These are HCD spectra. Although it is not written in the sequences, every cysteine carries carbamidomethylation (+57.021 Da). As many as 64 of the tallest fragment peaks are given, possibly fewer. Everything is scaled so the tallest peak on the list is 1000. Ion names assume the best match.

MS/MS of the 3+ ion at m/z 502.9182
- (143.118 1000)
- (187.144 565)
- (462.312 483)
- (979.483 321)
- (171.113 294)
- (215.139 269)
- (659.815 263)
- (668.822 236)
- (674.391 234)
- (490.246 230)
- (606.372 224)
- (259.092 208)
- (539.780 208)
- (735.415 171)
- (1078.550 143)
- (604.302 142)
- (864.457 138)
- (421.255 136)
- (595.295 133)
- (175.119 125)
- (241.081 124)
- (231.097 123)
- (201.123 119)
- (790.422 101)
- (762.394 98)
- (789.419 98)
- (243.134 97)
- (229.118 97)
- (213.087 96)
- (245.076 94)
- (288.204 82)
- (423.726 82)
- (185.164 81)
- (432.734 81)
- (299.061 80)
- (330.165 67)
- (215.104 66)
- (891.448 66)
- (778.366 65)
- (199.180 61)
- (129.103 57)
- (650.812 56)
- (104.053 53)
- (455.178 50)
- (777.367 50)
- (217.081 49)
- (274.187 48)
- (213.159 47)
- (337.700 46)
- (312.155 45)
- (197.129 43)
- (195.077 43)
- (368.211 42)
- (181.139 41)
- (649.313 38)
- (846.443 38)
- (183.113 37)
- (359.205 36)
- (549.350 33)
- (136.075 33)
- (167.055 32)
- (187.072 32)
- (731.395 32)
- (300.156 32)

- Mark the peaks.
  y1	175.12
y2	274.19
y3	421.26
y4	549.35
y5	606.37
y6	735.42
y6(2+)	368.21
y7	864.46
y7(2+)	432.73
y8	979.48
y8(2+)	490.25
y9	1078.55
y9(2+)	539.78
y10(2+)	604.30
y11(2+)	668.82
b2	171.11
b3	300.16
y6-H2O(2+)	359.21
y7-H2O	846.44
y7-H2O(2+)	423.73
y10-H2O(2+)	595.30
y11-H2O(2+)	659.82
a2	143.12
int EG	187.07
int VE-CO	201.12
int VD	215.10
int DE-CO	217.08
int VE	229.12
int EE-CO	231.10
int EE-H2O	241.08
int DE	245.08
int EE	259.09

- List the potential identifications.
  AVEEVDEEGKFVR
Confidence in the match: firm, 99%